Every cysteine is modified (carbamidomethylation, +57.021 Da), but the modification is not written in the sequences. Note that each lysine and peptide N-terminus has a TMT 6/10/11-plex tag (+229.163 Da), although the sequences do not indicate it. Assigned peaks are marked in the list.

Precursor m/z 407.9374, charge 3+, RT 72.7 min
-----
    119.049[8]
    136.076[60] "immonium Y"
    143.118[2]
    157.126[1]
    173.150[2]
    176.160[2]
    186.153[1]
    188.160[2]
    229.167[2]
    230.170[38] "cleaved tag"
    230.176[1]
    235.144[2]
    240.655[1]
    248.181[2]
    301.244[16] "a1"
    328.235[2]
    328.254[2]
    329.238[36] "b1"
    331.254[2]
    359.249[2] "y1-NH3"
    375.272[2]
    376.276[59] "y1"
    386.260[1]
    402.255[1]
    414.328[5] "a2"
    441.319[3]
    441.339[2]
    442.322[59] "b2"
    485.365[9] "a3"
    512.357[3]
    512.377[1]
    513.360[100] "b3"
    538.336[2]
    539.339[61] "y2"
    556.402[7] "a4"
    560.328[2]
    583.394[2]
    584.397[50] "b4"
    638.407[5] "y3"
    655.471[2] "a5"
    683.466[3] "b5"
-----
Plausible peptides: {"VLAAVYK": "99%"}
Molecular formula: C53[13C]8H102N10[15N]2O13
Monoisotopic mass: 1220.7898 Da
Bonds covered: 6 of 6
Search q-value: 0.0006

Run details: The biological material was derived from Homo sapiens. Recorded for this sample: run type: fraction series; material: cells; fraction: 7. enzyme=trypsin. The instrument was Q Exactive HF, and the fragmentation method was HCD.